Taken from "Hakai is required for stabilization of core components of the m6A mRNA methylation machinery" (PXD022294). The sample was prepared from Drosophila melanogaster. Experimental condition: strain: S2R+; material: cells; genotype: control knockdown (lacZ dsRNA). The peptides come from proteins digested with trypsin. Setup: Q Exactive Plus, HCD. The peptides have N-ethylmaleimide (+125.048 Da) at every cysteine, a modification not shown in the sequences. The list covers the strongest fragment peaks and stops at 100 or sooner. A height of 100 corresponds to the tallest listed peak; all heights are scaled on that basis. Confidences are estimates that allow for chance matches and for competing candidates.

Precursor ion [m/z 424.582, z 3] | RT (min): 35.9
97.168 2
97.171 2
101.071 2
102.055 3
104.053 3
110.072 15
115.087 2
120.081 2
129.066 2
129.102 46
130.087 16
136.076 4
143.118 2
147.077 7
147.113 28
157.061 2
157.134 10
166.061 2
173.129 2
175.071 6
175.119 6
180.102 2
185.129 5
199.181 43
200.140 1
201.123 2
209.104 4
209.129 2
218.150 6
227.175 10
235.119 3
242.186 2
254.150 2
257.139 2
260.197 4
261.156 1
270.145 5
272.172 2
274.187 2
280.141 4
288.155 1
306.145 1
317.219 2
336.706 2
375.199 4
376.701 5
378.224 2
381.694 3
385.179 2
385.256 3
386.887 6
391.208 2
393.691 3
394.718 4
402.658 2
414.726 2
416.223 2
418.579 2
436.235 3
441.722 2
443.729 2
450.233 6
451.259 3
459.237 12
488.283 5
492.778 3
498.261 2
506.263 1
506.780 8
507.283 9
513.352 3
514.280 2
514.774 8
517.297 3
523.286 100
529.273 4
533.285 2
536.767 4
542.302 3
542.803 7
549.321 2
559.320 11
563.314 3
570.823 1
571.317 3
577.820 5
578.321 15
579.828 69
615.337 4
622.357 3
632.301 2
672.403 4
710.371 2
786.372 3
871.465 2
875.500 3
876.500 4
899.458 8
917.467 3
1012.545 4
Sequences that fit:
- LLKERDEQLK - 99%
Chemical formula: C55H98N16O18
Explained intensity: 63%
Cleavages seen: 7 of 9
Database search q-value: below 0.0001
Source protein: Golgin-245 (Golgin245, Q9W1R3)
Species: Drosophila melanogaster
Stretches of unproven order: R5-D6, E7-Q8
Peak annotations: y8 2+ (523.286), y9 2+ (579.828), y1-H2O (129.102), a2 (199.181), y1 (147.113), y1-NH3 (130.087), y7 2+ (459.237), b2 (227.175), b8 2+ isotope (507.283), y8-NH3 2+ (514.774), b8 2+ (506.780), y7-H2O (899.458), y9 3+ (386.887), y7-H2O 2+ (450.233), b8 (1012.545), y2 (260.197), y6 2+ (394.718), int KERD (529.273), y7 (917.467), b9 2+ (563.314), immonium E (102.055), y4 (517.297), y9-NH3 2+ (571.317), b6 2+ (378.224), b8-NH3 2+ (498.261), immonium Q (101.071), y8-H2O 2+ (514.280), y2-H2O (242.186), precursor-H2O 3+ (418.579), y9-H2O 2+ (570.823)